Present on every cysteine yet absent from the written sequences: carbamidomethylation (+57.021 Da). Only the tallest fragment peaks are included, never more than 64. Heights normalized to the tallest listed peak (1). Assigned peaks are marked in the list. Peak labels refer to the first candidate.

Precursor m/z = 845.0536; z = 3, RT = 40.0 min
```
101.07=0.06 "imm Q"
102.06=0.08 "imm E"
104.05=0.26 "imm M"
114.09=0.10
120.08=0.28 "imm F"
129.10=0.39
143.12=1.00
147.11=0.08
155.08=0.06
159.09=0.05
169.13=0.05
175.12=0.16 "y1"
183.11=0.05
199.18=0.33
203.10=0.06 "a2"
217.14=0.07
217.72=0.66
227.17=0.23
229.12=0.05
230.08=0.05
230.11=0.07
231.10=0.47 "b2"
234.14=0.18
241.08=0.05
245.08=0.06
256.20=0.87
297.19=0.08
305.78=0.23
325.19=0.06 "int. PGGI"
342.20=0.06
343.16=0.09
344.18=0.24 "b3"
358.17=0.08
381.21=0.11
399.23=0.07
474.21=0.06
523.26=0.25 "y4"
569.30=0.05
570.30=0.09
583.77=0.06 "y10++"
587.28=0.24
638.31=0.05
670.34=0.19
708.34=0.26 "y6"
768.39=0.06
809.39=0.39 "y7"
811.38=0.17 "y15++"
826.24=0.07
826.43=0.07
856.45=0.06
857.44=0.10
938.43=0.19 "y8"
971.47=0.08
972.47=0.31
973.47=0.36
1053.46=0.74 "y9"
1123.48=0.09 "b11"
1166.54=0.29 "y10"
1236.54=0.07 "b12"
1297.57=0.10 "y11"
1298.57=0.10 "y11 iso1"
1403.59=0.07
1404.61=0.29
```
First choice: TELFSSSCPGGIMLN[+0.9840]ETGQGYQR
Conf.: high
Error: +5.1 ppm
Matched intensity: 37%
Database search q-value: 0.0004
Protein match: Apolipoprotein M (APOM, O95445)
Species: Homo sapiens
Order not fixed by the main ion series: T1-E2, F4-C8, P9-G11, G18-Q19, G20-Q22

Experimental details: The material is from Homo sapiens. The study characterises the protein composition of HDL particles isolated from plasma of non-diabetic hemodialysis patients and compares it with HDL from healthy potential kidney donors. Label-free quantification identifies HDL proteins that are more or less abundant in hemodialysis patients. The digestion used trypsin. Spectra from Q Exactive.